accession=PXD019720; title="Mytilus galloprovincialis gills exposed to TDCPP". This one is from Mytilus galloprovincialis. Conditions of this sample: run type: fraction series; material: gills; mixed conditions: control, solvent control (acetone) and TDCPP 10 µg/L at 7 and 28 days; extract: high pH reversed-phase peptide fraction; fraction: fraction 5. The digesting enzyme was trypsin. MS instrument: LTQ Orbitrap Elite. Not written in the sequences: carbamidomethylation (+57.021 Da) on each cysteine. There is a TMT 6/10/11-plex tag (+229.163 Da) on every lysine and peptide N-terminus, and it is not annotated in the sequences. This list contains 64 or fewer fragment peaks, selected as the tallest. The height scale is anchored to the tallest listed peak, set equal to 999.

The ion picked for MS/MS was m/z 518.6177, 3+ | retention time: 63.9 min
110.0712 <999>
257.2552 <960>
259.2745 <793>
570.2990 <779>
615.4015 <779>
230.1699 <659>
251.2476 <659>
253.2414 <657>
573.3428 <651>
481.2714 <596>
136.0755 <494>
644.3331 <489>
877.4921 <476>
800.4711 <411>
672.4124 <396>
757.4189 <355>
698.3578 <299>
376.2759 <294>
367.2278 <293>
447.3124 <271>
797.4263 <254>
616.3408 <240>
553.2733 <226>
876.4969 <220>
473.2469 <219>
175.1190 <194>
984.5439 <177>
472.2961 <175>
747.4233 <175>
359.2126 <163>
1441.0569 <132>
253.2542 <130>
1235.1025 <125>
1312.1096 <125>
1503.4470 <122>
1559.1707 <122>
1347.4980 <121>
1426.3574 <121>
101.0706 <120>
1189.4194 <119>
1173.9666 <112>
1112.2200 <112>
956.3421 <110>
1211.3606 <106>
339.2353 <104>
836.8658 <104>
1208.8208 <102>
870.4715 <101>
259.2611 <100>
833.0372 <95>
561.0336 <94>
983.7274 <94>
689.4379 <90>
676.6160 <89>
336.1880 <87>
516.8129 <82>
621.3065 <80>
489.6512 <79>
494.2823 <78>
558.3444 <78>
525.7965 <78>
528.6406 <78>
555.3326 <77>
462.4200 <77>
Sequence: HNYLVGAPGPSGR
Reliability: secure, 99%
Error: -0.0 ppm
Bond coverage: 8 of 12
Residues the ladder does not order: G6-A7, G9-G12
Peaks accounted for:
175.1190 y(1)
473.2469 y(5)
570.2990 y(6)
698.3578 y(8)
797.4263 y(9)
367.2278 b(1)
481.2714 b(2)
644.3331 b(3)
757.4189 b(4)
984.5439 b(7)
553.2733 y(6)-NH3
339.2353 a(1)
616.3408 a(3)
110.0712 immonium H
136.0755 immonium Y
230.1699 whole tag